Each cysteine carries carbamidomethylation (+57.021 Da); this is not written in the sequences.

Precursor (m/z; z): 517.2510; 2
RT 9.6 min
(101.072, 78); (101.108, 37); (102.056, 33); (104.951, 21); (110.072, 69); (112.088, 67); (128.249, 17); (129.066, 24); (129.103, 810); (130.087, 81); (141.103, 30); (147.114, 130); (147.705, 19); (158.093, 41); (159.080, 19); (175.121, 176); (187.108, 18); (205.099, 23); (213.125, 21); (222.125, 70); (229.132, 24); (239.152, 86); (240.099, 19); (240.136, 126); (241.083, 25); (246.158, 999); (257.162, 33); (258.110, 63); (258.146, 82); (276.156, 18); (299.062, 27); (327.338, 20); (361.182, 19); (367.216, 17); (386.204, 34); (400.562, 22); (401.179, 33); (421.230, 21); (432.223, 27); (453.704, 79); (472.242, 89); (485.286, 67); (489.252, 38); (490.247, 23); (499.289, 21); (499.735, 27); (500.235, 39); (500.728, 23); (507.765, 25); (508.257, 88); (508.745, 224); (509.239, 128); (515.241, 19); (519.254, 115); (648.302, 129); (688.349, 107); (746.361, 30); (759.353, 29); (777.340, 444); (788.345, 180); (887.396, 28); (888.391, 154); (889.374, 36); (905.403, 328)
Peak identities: 101.072 is Imm-Q, 101.108 is a1, 102.056 is Imm-E, 112.088 is Imm-R-NH3, 158.093 is y1-NH3, 175.121 is y1, 229.132 is y2-NH3, 239.152 is b2-H2O, 240.099 is int QE-H2O, 240.136 is b2-NH3, 246.158 is y2, 257.162 is b2, 258.110 is int QE, 361.182 is y3, 386.204 is b3, 432.223 is y4, 508.745 is precursor-NH3++, 515.241 is b4, 519.254 is y5, 648.302 is y6, 777.340 is y7, 788.345 is b7, 887.396 is y8-H2O, 905.403 is y8
Leading candidate: KQEESADAR
Estimated confidence: near certain
Other candidates: nothing close
Chemical formula: C40H68N14O18
Monoisotopic mass: 1032.4836 Da
Share of listed intensity explained: 56%
Bonds covered: 8 of 8
Observed mass: 1032.487 Da

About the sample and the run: Sample organism: Homo sapiens. Protein cleavage by trypsin. The spectra were recorded with HCD fragmentation.